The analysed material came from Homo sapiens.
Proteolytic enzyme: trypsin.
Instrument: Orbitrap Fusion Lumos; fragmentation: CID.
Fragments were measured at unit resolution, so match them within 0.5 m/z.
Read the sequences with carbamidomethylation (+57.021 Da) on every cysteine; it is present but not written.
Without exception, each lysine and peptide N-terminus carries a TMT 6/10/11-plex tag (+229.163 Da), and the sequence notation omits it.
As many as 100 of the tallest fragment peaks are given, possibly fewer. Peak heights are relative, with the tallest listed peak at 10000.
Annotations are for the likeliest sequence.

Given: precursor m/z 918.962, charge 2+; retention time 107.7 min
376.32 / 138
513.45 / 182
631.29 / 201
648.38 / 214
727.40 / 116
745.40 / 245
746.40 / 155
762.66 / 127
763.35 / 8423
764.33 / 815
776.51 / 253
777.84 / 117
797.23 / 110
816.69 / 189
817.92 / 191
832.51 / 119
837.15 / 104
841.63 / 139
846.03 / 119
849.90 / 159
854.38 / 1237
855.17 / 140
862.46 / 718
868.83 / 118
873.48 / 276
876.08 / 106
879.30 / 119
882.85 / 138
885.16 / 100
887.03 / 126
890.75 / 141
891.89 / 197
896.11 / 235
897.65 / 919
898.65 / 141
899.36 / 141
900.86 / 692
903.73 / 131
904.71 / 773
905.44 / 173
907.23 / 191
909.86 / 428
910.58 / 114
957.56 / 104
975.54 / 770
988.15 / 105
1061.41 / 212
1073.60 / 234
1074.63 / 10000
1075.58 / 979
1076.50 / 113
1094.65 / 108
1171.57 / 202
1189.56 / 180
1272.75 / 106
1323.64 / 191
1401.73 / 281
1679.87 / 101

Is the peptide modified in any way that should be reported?
None.

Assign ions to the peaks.
y7 = 763.35, y8 = 862.46, y10 = 1061.41, b4 = 648.38, b5 = 776.51, b6 = 904.71, b7 = 975.54, b8 = 1074.63, b10 = 1272.75, b11 = 1401.73, y7-H2O = 745.40, b4-NH3 = 631.29, p-H2O^2 = 909.86, y7-H2O M+1 = 746.40, y7 M+1 = 764.33, b8 M+1 = 1075.58

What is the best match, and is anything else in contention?
FSALQQAVPTESTDN
Chance of being right: 99%